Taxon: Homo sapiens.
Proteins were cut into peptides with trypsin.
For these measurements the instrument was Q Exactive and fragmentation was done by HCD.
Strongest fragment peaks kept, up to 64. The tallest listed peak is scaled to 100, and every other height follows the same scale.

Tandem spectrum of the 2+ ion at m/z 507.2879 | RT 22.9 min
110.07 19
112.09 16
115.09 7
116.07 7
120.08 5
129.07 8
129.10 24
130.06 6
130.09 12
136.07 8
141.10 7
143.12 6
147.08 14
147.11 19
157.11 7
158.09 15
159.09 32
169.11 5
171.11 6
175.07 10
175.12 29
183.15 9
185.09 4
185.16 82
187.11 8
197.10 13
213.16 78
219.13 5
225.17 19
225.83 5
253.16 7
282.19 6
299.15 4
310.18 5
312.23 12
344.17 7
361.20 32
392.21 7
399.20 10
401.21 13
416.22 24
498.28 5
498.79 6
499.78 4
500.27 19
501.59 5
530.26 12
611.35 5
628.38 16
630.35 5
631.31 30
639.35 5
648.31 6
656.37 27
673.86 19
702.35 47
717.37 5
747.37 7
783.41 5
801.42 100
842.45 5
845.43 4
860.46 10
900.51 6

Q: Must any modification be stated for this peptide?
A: No, none.

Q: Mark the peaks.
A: 175.12 y1 +R; 416.22 y4 +PSG; 530.26 y5 +N; 631.31 y6 +T; 702.35 y7 +A; 801.42 y8 +V; 401.21 y8 2+; 213.16 b2 +IV; 312.23 b3 +V; 157.11 y1-H2O; 158.09 y1-NH3; 399.20 y4-NH3; 783.41 y8-H2O; 392.21 y8-H2O 2+; 185.16 a2; 498.28 parent-H2O 2+; 143.12 int(VA-CO); 171.11 int(VA); 185.09 int(PS); 112.09 immonium R-NH3

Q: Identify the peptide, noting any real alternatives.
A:
1. IVVATNPSGR (confident)